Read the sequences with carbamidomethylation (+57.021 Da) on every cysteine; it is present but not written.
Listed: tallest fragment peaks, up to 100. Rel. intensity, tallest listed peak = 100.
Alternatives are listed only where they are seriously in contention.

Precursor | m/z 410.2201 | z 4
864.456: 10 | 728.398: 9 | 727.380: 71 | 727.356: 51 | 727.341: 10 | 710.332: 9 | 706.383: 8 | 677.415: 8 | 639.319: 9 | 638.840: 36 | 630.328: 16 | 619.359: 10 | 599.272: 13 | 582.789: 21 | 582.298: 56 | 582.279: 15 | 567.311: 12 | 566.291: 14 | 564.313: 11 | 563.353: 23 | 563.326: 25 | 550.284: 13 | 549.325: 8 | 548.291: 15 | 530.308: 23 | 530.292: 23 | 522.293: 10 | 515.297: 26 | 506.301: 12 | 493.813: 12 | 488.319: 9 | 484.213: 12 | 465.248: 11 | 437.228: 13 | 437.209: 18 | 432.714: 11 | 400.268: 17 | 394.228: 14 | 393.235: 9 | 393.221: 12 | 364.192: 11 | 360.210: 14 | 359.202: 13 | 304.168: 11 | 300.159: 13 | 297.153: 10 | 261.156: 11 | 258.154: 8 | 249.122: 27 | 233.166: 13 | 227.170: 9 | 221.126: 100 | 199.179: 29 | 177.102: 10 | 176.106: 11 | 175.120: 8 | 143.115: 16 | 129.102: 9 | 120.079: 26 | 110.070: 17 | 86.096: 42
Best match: TFIIGELHPDDRPK
Certainty: near certain
Close rivals: none
Elemental formula: C74H116N20O22
Share of listed intensity explained: 43%
Backbone bonds with an ion: 8 of 13
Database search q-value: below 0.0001
Protein match: Cytochrome b5 (CYB5A, P00167)
Position in protein: 78-91
Residues the ladder does not order: T1-F2, G5-L7, R12-K14
Annotated peaks: 221.126: a2; 727.380: y6; 582.298: y10 2+; 86.096: imm. L/I; 638.840: y11 2+; 249.122: b2; 515.297: y4; 120.079: imm. F; 110.070: imm. H; 400.268: y3; 630.328: y5; 300.159: int IGE; 364.192: y6 2+; 432.714: y7 2+; 129.102: y1-H2O; 258.154: y4 2+

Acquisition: The sample was obtained from Homo sapiens. For digestion, trypsin was used. Instrument: TripleTOF 5600.